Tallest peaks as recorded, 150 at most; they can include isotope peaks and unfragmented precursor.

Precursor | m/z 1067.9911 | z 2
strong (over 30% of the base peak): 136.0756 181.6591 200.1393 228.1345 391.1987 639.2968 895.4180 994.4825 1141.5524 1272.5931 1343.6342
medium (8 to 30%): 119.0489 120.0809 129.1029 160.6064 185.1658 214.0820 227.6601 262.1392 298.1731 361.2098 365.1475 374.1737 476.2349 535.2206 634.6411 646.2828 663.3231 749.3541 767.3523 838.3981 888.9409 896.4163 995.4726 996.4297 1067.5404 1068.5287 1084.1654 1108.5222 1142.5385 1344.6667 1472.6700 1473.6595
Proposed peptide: NIYSNAEAMFVGAQYDVDK, probability 0.99
Mods: none; Theoretical neutral mass: 2133.9677 Da; Precursor mass error: -0.0 ppm; Explained intensity: 69%; Backbone bonds with an ion: 14 of 18; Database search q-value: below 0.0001; Taxon: Mycobacterium tuberculosis; Order taken from the database: N1-I2, S4-A6, D18-K19
Labelled peaks: 262.14 y2 +DK; 361.21 y3 +V; 476.23 y4 +D; 639.30 y5 +Y; 767.35 y6 +Q; 838.40 y7 +A; 895.42 y8 +G; 994.48 y9 +V; 1141.55 y10 +F; 1272.59 y11 +M; 1343.63 y12 +A; 1472.67 y13 +E; 228.13 b2 +NI; 391.20 b3 +Y; 129.10 y1-18; 749.35 y6-18; 663.32 y12-18^2+; 374.17 b3-17; 646.28 b6-17; 200.14 a2; 365.15 int. YSN; 120.08 Imm-F; 136.08 Imm-Y; 896.42 y8 iso1

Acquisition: The sample is from Mycobacterium tuberculosis H37Rv. Cleaved with trypsin. Mass spectrometer: Orbitrap Eclipse.